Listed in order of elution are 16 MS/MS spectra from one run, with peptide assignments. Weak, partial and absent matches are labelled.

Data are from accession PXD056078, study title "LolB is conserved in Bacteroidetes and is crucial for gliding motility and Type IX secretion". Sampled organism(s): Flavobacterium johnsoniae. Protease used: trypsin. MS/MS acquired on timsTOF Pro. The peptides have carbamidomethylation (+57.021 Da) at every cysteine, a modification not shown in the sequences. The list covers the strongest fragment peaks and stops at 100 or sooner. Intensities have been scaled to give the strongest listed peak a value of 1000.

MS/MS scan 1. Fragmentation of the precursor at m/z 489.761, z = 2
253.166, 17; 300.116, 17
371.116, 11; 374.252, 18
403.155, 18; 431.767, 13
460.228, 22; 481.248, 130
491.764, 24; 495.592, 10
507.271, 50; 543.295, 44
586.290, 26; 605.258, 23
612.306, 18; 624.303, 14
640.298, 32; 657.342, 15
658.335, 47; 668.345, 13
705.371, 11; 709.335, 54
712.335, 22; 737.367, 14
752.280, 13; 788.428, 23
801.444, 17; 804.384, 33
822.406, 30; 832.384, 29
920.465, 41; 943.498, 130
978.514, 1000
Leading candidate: RISDANFR
Estimated probability: 99%
Alternatives: none
PTMs: none
Matched intensity: 72%
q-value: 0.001
From protein: MORN repeat protein (Fjoh_0610, A5FMC4)
Protein positions: 29-36
Fragment annotation:
b2-NH3: 253.17
p-NH3^2: 481.25
y4: 507.27
b5: 543.30
y5-NH3: 605.26
b6-NH3: 640.30
b6: 657.34
y6: 709.34
b7: 804.38
y7: 822.41
p: 978.51

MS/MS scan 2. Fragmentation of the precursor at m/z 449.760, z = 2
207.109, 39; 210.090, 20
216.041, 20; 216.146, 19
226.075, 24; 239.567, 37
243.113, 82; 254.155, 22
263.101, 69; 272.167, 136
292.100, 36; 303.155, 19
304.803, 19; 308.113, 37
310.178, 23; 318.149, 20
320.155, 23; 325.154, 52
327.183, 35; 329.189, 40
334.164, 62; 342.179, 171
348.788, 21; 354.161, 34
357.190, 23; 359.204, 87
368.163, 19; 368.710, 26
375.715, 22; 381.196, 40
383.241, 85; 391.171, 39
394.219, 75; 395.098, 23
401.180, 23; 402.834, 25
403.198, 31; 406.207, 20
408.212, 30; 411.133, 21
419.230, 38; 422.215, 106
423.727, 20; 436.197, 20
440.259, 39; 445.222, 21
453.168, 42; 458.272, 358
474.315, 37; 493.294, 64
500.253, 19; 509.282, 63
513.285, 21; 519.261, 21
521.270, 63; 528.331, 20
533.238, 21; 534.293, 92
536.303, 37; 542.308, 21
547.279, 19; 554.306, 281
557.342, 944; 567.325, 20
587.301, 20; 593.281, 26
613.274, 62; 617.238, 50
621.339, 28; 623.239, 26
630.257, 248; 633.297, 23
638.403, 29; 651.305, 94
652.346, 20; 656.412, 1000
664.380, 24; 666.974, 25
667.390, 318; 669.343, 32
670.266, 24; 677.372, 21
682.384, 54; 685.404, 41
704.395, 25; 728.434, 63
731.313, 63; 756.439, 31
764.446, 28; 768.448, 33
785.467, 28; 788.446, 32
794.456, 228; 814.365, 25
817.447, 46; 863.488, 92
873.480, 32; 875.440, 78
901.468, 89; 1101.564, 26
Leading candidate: NQVVVSPR
Estimated probability: 99%
Alternatives: none
PTMs: none
Matched intensity: 41%
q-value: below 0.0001
From protein: Outer membrane receptor proteins, mostly Fe transport (SAMN05444388_10399, A0A1M5KK44)
Protein positions: 542-549
Fragment annotation:
b2: 243.11
y2: 272.17
b3-NH3: 325.15
b3: 342.18
y3: 359.20
y4-H2O: 440.26
y4: 458.27
y5: 557.34
y6-H2O: 638.40
y6: 656.41

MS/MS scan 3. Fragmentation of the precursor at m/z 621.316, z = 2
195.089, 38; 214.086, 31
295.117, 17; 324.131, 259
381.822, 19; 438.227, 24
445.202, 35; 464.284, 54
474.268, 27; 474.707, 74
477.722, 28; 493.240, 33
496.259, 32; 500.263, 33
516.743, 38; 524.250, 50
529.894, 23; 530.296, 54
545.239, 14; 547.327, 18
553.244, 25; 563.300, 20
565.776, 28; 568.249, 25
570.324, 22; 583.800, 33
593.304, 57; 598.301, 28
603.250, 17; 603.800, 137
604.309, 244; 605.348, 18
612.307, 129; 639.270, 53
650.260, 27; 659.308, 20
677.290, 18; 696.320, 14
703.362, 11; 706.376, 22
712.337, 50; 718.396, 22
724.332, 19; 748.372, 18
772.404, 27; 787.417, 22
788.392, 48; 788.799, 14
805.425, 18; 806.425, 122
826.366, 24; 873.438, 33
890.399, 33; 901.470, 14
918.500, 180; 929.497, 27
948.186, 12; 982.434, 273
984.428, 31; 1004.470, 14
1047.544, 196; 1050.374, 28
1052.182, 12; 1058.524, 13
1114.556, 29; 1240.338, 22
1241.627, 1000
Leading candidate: GHEM(+15.99)HFLNIK
Estimated probability: 55%
Alternatives: none
Fragment annotation:
b2: 195.09
b3: 324.13
y9-H2O^2: 583.80
p-H2O^2: 612.31
y7-NH3: 901.47
y7: 918.50
b8: 982.43
y8: 1047.54
p: 1241.63

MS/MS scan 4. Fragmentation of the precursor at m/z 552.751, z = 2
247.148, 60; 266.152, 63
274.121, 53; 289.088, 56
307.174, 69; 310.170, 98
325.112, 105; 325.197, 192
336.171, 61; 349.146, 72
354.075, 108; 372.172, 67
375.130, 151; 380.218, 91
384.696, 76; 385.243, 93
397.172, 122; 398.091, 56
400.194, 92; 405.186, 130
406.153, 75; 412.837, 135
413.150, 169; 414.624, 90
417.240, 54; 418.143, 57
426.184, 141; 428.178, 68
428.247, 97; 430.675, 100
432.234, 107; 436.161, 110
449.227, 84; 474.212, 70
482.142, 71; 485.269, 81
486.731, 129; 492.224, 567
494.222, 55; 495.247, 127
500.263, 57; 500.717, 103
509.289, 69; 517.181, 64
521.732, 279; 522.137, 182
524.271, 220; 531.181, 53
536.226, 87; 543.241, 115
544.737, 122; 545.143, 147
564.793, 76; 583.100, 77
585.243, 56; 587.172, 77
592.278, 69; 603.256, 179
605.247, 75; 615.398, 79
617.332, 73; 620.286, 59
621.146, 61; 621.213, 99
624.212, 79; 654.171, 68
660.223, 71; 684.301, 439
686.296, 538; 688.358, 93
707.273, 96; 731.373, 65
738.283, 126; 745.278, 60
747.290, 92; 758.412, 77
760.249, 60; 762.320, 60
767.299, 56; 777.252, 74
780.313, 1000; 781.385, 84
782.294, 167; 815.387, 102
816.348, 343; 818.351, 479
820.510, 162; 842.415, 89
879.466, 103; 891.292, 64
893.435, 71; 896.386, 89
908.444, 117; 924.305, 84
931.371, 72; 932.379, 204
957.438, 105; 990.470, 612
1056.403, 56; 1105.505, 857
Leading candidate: NPICQEMGR
Estimated probability: 90%
Alternatives: none
PTMs: only the fixed ones
Matched intensity: 15%
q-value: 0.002
Fragment annotation:
b3-H2O: 307.17
y4-H2O: 474.21
y8-H2O^2: 486.73
y4: 492.22
y5-NH3: 603.26
y5: 620.29
y6: 780.31

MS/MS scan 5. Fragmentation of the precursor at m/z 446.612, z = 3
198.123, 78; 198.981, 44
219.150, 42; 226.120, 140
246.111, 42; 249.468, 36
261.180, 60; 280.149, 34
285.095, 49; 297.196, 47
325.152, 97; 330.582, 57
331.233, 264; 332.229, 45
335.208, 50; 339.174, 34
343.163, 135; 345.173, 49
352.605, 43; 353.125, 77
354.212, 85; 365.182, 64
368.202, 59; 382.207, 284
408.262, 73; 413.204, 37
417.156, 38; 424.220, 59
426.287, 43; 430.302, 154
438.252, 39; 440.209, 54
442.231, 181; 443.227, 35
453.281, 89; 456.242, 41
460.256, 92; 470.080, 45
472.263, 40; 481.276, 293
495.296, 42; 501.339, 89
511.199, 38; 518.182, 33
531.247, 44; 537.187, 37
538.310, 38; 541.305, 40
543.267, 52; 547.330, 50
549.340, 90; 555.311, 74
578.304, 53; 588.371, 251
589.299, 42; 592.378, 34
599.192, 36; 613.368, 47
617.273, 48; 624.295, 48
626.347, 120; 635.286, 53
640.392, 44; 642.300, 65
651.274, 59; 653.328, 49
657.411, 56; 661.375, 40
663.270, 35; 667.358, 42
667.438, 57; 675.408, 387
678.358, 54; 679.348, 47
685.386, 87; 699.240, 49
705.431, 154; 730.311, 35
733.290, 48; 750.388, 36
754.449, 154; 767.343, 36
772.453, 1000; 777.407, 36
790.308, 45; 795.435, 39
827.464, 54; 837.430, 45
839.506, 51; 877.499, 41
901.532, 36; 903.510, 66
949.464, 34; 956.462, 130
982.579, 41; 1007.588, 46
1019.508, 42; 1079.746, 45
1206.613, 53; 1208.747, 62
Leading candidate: IKPQVPSSAVIAK
Estimated probability: 99%
Alternatives: none
PTMs: none
Matched intensity: 38%
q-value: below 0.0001
From protein: Glycosyl hydrolase-like 10 domain-containing protein (Fjoh_4809, A5FAG6)
Protein positions: 403-415
Fragment annotation:
y3: 331.23
internal PSSA: 343.16
internal KPQ: 354.21
y4: 430.30
internal PSSAV: 442.23
internal KPQV: 453.28
b10-H2O^2: 495.30
y5: 501.34
b5-NH3: 549.34
internal PSSAVI: 555.31
y6: 588.37
y7: 675.41
y8-H2O: 754.45
y8: 772.45
b10: 1007.59

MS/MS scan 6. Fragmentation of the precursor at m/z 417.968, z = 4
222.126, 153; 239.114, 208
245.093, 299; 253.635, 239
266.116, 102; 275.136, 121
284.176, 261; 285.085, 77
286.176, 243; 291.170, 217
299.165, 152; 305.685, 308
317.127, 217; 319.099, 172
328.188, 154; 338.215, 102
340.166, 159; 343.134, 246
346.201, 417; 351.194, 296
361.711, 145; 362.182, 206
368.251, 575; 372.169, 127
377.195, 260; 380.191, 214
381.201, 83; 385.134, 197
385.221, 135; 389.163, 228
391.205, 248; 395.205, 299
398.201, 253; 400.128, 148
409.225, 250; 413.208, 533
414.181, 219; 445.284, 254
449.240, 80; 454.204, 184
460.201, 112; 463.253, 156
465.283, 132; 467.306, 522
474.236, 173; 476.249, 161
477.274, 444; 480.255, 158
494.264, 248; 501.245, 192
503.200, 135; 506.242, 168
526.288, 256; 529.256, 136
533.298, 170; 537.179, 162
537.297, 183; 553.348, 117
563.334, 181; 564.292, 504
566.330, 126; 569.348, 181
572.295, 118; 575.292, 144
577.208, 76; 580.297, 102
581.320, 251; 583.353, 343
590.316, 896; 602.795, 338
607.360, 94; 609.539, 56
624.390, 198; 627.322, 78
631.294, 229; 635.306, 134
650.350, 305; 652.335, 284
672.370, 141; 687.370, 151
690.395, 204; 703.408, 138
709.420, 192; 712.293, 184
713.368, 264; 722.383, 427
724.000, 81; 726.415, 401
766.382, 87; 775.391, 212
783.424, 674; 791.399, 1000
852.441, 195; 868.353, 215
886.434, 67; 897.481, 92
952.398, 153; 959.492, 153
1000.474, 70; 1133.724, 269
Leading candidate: SGENGNILTGVTIHEK
Estimated probability: 85%
Alternatives: none
PTMs: none
Matched intensity: 14%
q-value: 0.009
Fragment annotation:
y3-H2O: 395.21
y3: 413.21
y4: 526.29
y6: 726.42
y7: 783.42
y15^2: 791.40
b9: 886.43

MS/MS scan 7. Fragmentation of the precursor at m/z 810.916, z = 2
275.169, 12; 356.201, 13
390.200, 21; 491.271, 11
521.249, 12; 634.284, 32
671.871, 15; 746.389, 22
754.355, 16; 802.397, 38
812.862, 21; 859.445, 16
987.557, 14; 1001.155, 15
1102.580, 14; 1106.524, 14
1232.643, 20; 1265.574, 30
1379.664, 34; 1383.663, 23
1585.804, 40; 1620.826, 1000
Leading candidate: LQNYDKLLNEDQK
Estimated probability: 90%
Alternatives: none
PTMs: none
Matched intensity: 14%
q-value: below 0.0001
From protein: Energy-dependent translational throttle protein EttA (ettA, A0A1M5SNN9)
Protein positions: 300-312
Fragment annotation:
y2: 275.17
y3: 390.20
b5: 634.28
y12^2: 754.36
p-NH3^2: 802.40
y7: 859.45
y8: 987.56
b9: 1102.58
y11: 1379.66

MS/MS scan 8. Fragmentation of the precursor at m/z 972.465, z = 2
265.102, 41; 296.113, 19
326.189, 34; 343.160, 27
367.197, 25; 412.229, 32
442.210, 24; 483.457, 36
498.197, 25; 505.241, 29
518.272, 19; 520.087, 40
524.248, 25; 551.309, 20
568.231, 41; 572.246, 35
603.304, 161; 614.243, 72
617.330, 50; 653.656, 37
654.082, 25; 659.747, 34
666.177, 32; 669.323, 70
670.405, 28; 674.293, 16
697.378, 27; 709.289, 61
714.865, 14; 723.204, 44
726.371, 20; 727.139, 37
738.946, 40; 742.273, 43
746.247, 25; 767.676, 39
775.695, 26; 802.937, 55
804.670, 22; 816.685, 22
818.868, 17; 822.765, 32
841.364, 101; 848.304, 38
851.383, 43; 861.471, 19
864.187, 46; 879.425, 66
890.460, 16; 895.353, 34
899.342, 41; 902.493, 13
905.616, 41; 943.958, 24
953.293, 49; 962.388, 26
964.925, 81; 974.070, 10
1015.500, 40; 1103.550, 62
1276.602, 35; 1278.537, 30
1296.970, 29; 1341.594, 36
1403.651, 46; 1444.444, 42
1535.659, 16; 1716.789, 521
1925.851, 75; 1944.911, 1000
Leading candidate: LNPSEQGDPQFQDLNNK
Estimated probability: 90%
Alternatives: none
PTMs: none
Matched intensity: 27%
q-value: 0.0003
From protein: Type IX secretion system membrane protein, PorP/SprF family (SAMN05444388_1028, A0A1M5IBR8)
Protein positions: 132-148
Fragment annotation:
internal DLN: 343.16
y5: 603.30
internal PSEQGD: 614.24
b6: 669.32
b8: 841.36
y9: 1103.55
b12: 1341.59
y12: 1403.65
y15: 1716.79

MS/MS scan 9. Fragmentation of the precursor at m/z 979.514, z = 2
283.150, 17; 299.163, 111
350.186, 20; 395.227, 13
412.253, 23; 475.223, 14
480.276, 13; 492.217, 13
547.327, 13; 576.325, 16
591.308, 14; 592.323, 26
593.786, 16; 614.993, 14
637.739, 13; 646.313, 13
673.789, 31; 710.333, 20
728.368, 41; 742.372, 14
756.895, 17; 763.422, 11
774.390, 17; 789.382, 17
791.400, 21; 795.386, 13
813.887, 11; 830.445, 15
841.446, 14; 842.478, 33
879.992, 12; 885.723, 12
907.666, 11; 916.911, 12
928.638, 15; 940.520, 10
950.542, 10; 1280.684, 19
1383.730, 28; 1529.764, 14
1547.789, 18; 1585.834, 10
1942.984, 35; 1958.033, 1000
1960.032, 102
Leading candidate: AQVIYTDNIVLHESLSR
Estimated probability: 90%
Alternatives: none
PTMs: none
Matched intensity: 62%
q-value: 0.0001
From protein: Glycosyl transferase family 2 (SAMN05444388_105261, A0A1M5P8C9)
Protein positions: 178-194
Fragment annotation:
b4-NH3: 395.23
b4: 412.25
y5: 591.31
y6: 728.37
b7: 791.40
y14^2: 830.45
y7: 841.45
y8: 940.52
y12: 1383.73
y13-NH3: 1529.76
p: 1958.03

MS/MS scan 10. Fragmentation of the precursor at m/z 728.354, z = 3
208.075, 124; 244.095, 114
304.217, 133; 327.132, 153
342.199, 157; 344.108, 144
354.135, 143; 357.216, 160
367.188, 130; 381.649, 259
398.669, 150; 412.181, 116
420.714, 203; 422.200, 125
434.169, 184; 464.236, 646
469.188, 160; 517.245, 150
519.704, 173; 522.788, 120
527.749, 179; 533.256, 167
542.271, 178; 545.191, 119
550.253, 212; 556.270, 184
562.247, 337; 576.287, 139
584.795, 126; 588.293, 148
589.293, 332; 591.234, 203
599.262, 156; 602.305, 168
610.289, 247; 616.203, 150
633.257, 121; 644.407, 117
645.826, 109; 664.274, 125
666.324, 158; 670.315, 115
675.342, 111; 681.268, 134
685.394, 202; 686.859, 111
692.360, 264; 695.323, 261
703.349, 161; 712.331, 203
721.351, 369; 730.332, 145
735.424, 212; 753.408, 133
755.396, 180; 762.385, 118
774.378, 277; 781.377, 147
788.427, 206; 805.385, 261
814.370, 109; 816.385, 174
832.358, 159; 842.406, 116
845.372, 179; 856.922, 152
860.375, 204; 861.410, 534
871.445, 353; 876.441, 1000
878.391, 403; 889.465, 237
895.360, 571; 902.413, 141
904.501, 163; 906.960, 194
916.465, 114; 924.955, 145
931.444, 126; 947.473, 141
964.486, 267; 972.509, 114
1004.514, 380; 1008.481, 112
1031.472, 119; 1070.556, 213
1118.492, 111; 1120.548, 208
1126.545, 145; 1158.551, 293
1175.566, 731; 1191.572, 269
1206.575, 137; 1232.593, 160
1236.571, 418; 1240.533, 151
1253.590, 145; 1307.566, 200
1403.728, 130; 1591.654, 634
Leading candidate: FSAFNNDVLGNGAANNLSETK
Estimated probability: 90%
Alternatives: none
PTMs: none
Matched intensity: 20%
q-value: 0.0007
From protein: RagB/SusD domain protein (Fjoh_2044, A5FI96)
Protein positions: 331-351
Fragment annotation:
y4: 464.24
y12^2: 588.29
b6-NH3: 664.27
y17-H2O^2: 856.92
y8: 876.44
y9: 947.47
y10: 1004.51
b9: 1008.48
y12-NH3: 1158.55
y12: 1175.57
b12: 1236.57

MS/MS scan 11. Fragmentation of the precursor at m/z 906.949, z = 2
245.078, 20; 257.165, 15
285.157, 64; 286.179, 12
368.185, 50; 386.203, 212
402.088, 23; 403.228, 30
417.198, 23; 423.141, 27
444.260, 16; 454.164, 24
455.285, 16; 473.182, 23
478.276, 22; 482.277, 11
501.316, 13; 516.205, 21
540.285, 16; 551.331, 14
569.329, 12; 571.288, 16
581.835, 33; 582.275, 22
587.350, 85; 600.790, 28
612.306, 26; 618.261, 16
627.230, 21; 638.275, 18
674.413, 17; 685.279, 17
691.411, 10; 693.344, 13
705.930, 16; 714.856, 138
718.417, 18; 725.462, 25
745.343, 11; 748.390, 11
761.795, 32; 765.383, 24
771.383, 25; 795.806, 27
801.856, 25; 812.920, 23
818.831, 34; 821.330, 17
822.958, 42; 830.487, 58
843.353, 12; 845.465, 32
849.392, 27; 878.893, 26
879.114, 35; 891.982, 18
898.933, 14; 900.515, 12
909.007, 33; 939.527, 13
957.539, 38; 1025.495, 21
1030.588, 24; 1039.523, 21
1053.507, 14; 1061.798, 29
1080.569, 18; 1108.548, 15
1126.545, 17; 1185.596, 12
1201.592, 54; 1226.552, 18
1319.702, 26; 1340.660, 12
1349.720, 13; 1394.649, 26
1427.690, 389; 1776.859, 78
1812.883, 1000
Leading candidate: NGLTPEDEQIEALVER
Estimated probability: 90%
Alternatives: none
PTMs: none
Matched intensity: 27%
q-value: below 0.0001
From protein: histidine kinase (Fjoh_3820, A5FD80)
Protein positions: 371-386
Fragment annotation:
a3: 257.17
b3: 285.16
b4: 386.20
y3: 403.23
y5: 587.35
b6: 612.31
y14-NH3^2: 812.92
y8-H2O: 939.53
y8: 957.54
y10: 1201.59
b11: 1226.55
y12: 1427.69

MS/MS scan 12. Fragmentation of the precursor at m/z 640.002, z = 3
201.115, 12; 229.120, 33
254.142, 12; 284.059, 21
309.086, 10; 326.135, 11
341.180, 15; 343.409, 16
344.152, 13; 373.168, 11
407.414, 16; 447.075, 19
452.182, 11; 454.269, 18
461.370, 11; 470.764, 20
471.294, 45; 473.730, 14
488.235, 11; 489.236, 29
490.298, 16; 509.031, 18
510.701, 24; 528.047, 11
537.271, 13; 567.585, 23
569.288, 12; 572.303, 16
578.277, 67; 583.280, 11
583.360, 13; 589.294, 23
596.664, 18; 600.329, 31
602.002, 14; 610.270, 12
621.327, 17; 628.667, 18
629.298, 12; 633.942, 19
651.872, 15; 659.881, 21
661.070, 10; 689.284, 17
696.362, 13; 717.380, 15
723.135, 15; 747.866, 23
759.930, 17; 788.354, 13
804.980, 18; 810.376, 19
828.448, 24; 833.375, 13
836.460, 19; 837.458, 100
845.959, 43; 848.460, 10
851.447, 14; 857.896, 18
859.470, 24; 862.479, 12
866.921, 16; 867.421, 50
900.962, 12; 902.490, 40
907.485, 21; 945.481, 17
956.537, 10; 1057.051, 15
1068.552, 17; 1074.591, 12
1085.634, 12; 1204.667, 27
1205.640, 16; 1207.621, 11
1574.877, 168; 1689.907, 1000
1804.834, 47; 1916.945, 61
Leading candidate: DLDGSILTFKDIELNPK
Estimated probability: 90%
Alternatives: none
PTMs: none
Matched intensity: 53%
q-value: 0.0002
From protein: Nucleotidyl transferase (Fjoh_0347, A5FN42)
Protein positions: 132-148
Fragment annotation:
b2: 229.12
b3-H2O: 326.14
y3-NH3: 341.18
b3: 344.15
y4-NH3: 454.27
y4: 471.29
b10-NH3^2: 537.27
b6-H2O: 583.28
y5: 600.33
b7-H2O: 696.36
y7: 828.45
y15-H2O^2: 836.46
y8: 956.54
y10: 1204.67
y14: 1574.88
y15: 1689.91
Likely co-fragmented peptide: RALELFELIDENEAAGK, charge 3, m/z 640.00; its peaks: b5 583.36, y6 589.29, b7 859.47, b9 1085.63

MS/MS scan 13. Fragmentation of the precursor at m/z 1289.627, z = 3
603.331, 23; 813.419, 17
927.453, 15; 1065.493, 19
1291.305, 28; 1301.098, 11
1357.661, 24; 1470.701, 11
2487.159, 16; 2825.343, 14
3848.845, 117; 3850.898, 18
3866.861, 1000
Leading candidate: TETLPKPEDAPEDYVNETVEIDNIINNPNPAWTK
Estimated probability: 60%
Alternatives: none
Fragment annotation:
y7: 813.42
y8: 927.45
b10-NH3: 1065.49
b26^2: 1470.70
p: 3866.86

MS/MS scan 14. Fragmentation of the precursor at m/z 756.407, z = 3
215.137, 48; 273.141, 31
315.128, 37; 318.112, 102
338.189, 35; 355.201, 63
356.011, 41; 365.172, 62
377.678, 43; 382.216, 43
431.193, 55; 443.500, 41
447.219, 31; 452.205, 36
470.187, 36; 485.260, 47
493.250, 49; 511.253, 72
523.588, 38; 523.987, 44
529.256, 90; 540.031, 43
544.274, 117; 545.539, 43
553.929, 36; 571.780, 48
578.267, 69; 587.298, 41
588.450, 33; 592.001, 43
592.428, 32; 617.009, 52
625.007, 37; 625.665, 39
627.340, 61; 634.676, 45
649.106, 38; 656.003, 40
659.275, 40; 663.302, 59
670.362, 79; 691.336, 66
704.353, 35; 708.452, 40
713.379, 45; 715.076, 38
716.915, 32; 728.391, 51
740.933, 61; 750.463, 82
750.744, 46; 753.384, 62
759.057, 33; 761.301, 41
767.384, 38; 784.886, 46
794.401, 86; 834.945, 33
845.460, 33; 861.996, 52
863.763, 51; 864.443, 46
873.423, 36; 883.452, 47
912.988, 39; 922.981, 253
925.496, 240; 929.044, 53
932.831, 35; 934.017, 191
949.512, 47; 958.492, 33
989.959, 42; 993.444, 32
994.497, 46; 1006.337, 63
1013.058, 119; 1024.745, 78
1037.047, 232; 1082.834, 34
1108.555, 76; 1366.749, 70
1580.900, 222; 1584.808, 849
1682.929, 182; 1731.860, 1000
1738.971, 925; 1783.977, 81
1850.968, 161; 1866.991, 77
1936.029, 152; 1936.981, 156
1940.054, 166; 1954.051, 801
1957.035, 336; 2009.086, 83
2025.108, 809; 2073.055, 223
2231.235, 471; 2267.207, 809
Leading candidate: EIASQGTTILLASHLLDEVEK
Estimated probability: 90%
Alternatives: none
PTMs: none
Matched intensity: 39%
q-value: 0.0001
From protein: ABC-2 type transport system ATP-binding protein (SAMN05444388_102508, A0A1M5JFL4)
Protein positions: 174-194
Fragment annotation:
a2: 215.14
b5-H2O: 511.25
b5: 529.26
y11^2: 627.34
p-NH3^3: 750.74
y7: 845.46
b9-H2O: 883.45
y17-NH3^2: 925.50
y17^2: 934.02
y19^2: 1013.06
y12: 1366.75
y14: 1580.90
y16: 1738.97
y17: 1866.99
y18-H2O: 1936.03
y18: 1954.05
y19: 2025.11
p: 2267.21

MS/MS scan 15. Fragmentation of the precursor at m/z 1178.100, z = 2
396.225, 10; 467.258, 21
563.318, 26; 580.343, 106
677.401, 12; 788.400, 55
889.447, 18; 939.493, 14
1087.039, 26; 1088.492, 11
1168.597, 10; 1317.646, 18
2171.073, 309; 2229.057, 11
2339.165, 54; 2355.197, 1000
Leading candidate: ALPANLPDFVEADITPLEMGNK
Estimated probability: 90%
Alternatives: none
PTMs: none
Matched intensity: 93%
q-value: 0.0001
From protein: Large ribosomal subunit protein bL25 (rplY, A5FKV4)
Protein positions: 132-153
Fragment annotation:
internal LPAN: 396.23
b5: 467.26
b6-NH3: 563.32
b6: 580.34
b7: 677.40
y7: 788.40
y8: 889.45
b9: 939.49
y12: 1317.65
y20: 2171.07
p: 2355.20

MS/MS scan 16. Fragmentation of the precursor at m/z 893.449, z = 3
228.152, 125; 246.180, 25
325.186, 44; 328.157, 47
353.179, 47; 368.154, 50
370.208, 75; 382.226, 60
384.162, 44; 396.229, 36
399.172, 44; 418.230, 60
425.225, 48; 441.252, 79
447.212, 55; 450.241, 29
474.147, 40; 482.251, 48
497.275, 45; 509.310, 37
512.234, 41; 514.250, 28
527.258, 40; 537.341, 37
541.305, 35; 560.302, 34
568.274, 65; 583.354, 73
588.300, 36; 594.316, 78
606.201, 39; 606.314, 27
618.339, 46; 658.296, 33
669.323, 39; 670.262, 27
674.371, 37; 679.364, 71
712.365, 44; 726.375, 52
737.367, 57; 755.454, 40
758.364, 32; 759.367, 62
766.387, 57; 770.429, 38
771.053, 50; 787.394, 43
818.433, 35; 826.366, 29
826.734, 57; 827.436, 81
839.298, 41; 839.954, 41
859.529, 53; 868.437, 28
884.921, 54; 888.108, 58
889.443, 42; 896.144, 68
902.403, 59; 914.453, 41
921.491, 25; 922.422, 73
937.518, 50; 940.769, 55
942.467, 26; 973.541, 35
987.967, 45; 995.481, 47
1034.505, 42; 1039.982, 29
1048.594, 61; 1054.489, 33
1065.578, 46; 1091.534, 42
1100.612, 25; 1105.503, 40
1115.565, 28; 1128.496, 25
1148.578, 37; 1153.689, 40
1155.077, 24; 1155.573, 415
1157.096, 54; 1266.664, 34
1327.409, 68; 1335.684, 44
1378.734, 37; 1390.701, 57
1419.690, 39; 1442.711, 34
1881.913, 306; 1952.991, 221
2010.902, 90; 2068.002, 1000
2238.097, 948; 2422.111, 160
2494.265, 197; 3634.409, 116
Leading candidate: AIANAGIDAETLDYIIFAHNFGDVK
Estimated probability: 90%
Alternatives: none
PTMs: none
Matched intensity: 42%
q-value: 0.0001
From protein: 3-oxoacyl-[acyl-carrier-protein] synthase-3 (SAMN05444388_103432, A0A1M5LEE4)
Protein positions: 75-99
Fragment annotation:
y2: 246.18
b4-NH3: 353.18
b4: 370.21
y4: 418.23
b5: 441.25
b7-NH3: 594.32
y12^2: 712.37
b8: 726.38
y15-NH3^2: 868.44
y9: 1034.51
y21^2: 1155.08
y16: 1881.91
y17: 1952.99
y18: 2068.00
y20: 2238.10
y23: 2494.27